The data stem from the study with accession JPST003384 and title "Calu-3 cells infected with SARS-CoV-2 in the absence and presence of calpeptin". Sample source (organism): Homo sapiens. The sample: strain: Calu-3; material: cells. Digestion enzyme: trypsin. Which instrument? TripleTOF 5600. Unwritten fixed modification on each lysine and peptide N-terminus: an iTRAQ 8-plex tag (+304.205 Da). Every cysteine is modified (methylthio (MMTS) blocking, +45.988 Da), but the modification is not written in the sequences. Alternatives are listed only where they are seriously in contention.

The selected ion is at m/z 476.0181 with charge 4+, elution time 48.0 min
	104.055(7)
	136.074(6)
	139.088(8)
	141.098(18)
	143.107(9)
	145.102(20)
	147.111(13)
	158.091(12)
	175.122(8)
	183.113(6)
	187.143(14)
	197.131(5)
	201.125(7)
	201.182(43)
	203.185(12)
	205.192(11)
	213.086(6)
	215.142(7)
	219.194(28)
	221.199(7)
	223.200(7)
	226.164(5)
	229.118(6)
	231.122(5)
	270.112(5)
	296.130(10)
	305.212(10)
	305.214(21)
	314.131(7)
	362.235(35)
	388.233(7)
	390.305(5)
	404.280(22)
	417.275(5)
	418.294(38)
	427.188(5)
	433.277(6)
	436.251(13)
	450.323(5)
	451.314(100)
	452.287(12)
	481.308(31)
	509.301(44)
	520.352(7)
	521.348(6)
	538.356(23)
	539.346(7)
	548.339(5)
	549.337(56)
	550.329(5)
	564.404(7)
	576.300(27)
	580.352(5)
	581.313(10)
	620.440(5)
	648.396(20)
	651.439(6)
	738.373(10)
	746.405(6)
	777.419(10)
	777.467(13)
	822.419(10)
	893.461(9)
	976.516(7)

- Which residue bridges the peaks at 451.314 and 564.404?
  Difference 113.090, in line with leucine or isoleucine (L/I) (residue mass 113.084).

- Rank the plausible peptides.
  GFPTDATLDDIK (0.99)

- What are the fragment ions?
  451.314 y1, 509.301 b2, 362.235 b1, 481.308 a2, 305.212 whole tag, 777.419 y4-NH3, 822.419 b5, 893.461 b6, 564.404 y2, 976.516 b7-H2O, 314.131 int(PTD), 226.164 y1^2

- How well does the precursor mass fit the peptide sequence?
  Error +1.6 ppm vs. calculated m/z 476.0174.